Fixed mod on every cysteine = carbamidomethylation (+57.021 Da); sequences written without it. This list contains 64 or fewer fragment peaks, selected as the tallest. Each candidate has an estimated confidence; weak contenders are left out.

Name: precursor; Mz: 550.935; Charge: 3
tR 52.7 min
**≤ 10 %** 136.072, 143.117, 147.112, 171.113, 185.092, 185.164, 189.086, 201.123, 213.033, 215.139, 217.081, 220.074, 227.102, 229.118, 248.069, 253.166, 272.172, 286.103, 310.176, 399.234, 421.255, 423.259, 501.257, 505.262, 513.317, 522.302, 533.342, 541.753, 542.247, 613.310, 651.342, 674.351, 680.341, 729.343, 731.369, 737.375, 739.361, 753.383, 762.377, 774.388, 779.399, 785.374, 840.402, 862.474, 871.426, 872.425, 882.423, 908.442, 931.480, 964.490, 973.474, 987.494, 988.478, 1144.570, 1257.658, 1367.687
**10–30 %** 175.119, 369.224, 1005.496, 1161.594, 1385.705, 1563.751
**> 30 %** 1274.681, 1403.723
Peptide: SCELRPEQETFVR (confidence 99%)
PTMs: only the fixed ones | Elemental formula: C69H111N21O24S | Matched intensity: 70% | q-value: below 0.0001 | Measured neutral mass: 1649.783 Da
Explained peaks: 1403.723 is y11, 1274.681 is y10, 1005.496 is y8, 1385.705 is y11-H2O, 1563.751 is y12, 1161.594 is y9, 175.119 is y1, 522.302 is y4, 1257.658 is y10-NH3, 651.342 is y5, 779.399 is y6, 248.069 is b2, 1144.570 is y9-NH3, 988.478 is y8-NH3, 399.234 is internal ELR, 421.255 is y3, 762.377 is y6-NH3, 908.442 is y7, 220.074 is a2, 227.102 is internal PE, 987.494 is y8-H2O

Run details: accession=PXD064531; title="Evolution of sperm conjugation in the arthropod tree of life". Sample details: organism: Cuerna striata; material: spermatostyles (pooled from several males); extract: SDS-PAGE gel slice, in-gel tryptic digest; fraction: gel slice 3. The proteins underwent trypsin digestion. Recorded on Orbitrap Fusion Lumos.